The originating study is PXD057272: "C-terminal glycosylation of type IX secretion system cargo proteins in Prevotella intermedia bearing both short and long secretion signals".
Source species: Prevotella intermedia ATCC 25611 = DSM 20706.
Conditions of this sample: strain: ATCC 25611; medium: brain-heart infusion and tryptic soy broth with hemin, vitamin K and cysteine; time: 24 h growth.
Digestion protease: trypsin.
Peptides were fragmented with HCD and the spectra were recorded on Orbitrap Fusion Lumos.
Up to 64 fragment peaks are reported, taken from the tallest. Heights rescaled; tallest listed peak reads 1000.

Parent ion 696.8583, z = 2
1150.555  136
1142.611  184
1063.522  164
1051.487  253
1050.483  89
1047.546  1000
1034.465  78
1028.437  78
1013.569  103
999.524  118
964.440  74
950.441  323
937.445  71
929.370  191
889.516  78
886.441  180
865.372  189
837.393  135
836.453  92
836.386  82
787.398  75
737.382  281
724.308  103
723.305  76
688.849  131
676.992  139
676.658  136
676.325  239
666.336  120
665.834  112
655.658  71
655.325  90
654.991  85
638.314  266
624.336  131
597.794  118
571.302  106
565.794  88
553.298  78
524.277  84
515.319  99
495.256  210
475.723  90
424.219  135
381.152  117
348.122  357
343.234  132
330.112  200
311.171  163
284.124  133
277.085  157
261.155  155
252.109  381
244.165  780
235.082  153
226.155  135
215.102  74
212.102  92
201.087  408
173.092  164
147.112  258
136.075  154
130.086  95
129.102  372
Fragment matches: 147.112 [y1], 244.165 [y2], 343.234 [y3], 571.302 [y10^2], 252.109 [b2], 381.152 [b3], 723.305 [b6], 836.386 [b7], 1050.483 [b9], 129.102 [y1-H2O], 130.086 [y1-NH3], 226.155 [y2-H2O], 235.082 [b2-NH3]
Proposed sequence: NHENVELVDVPK, 99%
Mass error: -1.8 ppm | Matched intensity: 25% | Backbone bonds with an ion: 7 of 11 | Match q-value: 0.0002 | Observed mass: 1391.702 Da | Order taken from the database: N1-H2, N4-E6, V8-D9